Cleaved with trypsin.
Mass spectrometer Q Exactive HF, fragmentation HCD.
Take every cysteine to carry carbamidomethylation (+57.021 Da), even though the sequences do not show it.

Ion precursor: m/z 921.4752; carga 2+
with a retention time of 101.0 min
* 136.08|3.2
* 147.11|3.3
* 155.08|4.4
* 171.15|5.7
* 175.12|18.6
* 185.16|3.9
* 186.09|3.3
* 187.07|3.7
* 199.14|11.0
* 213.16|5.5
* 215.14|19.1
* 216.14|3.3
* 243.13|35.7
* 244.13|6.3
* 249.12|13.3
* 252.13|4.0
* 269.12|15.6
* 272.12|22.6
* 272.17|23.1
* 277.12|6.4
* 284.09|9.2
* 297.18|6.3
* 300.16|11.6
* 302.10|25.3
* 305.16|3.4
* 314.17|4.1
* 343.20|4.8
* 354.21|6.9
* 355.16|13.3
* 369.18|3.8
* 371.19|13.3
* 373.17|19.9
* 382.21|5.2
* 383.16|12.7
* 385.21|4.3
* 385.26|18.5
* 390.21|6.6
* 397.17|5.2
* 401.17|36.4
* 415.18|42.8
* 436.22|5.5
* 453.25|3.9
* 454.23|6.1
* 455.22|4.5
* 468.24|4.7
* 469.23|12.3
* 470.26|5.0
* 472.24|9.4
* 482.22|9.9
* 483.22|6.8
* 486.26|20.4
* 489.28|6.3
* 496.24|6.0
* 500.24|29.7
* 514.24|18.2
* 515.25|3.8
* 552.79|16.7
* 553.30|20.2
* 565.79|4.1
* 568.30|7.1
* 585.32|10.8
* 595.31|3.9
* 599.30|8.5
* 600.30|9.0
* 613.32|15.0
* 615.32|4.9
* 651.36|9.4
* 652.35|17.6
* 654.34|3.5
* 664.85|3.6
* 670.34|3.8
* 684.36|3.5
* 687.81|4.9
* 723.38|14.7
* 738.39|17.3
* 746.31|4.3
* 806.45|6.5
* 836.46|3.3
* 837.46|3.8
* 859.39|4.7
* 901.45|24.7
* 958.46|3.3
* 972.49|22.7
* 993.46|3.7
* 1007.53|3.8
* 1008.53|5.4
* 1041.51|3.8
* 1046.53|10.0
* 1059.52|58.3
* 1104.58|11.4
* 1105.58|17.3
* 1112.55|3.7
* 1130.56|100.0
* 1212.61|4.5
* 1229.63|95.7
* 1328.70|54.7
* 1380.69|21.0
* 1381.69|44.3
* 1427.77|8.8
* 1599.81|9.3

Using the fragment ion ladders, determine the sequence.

Neutral mass 1840.936 Da (precursor m/z 921.4752, 2+).

In the y series, reading runs from the C-terminus and begins at water plus a proton (19.018):
y1 175.12: +156.10 = R
y2 272.17: +97.05 = P
y3 385.26: +113.09 = L/I
y5 651.36: +266.10 = tentatively E + H, order unknown
y6 738.39: +87.03 = S
y7 901.45: +163.06 = Y
y8 972.49: +71.04 = A
y9 1059.52: +87.03 = S
y10 1130.56: +71.04 = A
y11 1229.63: +99.07 = V
y12 1328.70: +99.07 = V
y13 1427.77: +99.07 = V
y15 1599.81: +172.04 = tentatively D + G, order unknown
The whole peptide (MH+) lies 242.13 above the last y ion, matching tentatively E + L/I, or K + N, order unknown

The b ladder begins at 1.007 (a proton) and is read from the N-terminus:
b2 243.13: +242.12 = tentatively E + L/I, or K + N, order unknown
b3 300.16: +57.03 = G
b4 415.18: +115.02 = D
b6 613.32: +198.14 = tentatively V + V

Combined: <gap 242.12>GDVVVASAYS<gap 266.10>LPR. These steps give only the mass of each gap. Any L could be I.

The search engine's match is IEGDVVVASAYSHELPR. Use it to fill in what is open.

242.12: IE, 242.127 by calculation
266.10: HE, 266.102 by calculation
The whole peptide comes to 1840.932 Da, against 1840.936 measured.

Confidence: 99%
Annotation:
imm(Y) 136.08
internal-VV-CO 171.15
y1 175.12
internal-EG 187.07
internal-VV 199.14
a2 215.14
b2 243.13
internal-GDV 272.12
y2 272.17
internal-EGD-H2O 284.09
b3 300.16
internal-EGD 302.10
internal-DVV 314.17
internal-GDVV 371.19
y3 385.26
b4-H2O 397.17
internal-EGDV 401.17
b4 415.18
b5-H2O 496.24
y10++ 565.79
b6-H2O 595.31
b6 613.32
y11++ 615.32
y5 651.36
y12++ 664.85
y6 738.39
y7 901.45
y8 972.49
y9-H2O 1041.51
y9 1059.52
y10-H2O 1112.55
y10 1130.56
y11-NH3 1212.61
y11 1229.63
y12 1328.70
y13 1427.77
y15 1599.81